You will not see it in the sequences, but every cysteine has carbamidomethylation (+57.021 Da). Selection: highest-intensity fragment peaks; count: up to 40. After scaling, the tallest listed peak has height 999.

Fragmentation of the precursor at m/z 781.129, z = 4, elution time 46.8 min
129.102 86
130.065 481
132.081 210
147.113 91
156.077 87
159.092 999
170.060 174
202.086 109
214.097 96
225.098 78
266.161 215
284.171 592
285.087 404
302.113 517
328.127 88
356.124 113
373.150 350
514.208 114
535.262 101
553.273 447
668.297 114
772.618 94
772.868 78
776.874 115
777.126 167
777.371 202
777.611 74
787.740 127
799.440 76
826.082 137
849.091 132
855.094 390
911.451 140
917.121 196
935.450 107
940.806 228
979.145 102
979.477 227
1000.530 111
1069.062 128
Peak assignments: y1 = 147.113, y2 = 284.171, y5 = 553.273, y6 = 668.297, y14^2 = 799.440, y18^2 = 1000.530, y19^2 = 1069.062, y21^3 = 787.740, y22^3 = 826.082, y23^3 = 855.094, y24^3 = 917.121, y25^3 = 940.806, y26^3 = 979.145, b2 = 302.113, b3 = 373.150, y1-H2O = 129.102, y2-H2O = 266.161, y5-H2O = 535.262, precursor-NH3^4 = 776.874, int SH = 225.098, imm. W = 159.092, precursor-NH3^4 iso1 = 777.126, precursor-NH3^4 iso2 = 777.371, y26^3 iso1 = 979.477
Proposed sequence: WDAWSN(+0.98)SHHSDSLLSLRPLHIDGPDHK
Match confidence: 80%
Not ruled out: WDAWSNSHHSDSLLSLRPLHIDGPDHK as its M+1 isotope - 10%
Protein's organism: Bos taurus
Measured neutral mass: 3120.487 Da

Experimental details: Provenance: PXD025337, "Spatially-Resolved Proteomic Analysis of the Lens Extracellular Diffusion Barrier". Organism(s): Bos taurus. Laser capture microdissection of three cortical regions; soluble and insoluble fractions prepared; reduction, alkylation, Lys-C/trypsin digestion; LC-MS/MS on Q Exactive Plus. Conditions of this sample: material: lens cortex (laser capture microdissected). Protease: trypsin. Instrument = Q Exactive Plus; fragmentation = HCD.